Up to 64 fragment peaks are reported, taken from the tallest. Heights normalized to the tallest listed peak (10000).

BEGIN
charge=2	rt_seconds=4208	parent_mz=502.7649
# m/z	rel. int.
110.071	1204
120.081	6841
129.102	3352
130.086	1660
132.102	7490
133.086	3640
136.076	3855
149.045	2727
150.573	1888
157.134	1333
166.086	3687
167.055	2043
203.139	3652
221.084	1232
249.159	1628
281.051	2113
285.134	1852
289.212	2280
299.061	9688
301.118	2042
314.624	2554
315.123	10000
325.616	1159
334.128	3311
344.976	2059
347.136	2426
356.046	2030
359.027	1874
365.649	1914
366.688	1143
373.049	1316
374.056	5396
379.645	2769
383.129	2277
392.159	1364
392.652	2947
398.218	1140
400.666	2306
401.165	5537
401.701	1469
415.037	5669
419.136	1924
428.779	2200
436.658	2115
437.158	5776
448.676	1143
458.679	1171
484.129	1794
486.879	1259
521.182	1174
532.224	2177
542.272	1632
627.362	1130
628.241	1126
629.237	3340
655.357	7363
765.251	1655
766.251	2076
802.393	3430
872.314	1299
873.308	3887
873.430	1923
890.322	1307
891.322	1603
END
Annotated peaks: 132.102 [y1 +L] | 203.139 [y2 +A] | 285.134 [b2 +FH] | 398.218 [b3 +L] | 542.272 [b5 +SG] | 655.357 [b6 +I] | 802.393 [b7 +M[Oxidation]] | 401.701 [b7(2+)] | 873.430 [b8 +A] | 627.362 [a6] | 110.071 [H immonium] | 120.081 [F immonium]
Putative IDs:
  FHLSGIM[Oxidation]AL - low
  FHLSGIM[Oxidation]AI - low
Mass alone cannot separate the I and L versions.
Measured neutral mass: 1003.515 Da

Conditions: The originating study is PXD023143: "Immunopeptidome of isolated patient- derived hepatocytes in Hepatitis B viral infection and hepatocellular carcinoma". organism=Homo sapiens. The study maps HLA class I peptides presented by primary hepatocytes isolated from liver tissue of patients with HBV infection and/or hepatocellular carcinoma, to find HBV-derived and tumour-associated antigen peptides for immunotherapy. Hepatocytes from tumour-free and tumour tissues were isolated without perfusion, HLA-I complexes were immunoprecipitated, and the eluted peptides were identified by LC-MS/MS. The sample: extract: HLA-I bound peptides (immunoprecipitation). Proteolytic digestion was not part of the sample preparation. The instrument in this experiment was Orbitrap Fusion Lumos; ions were fragmented by HCD.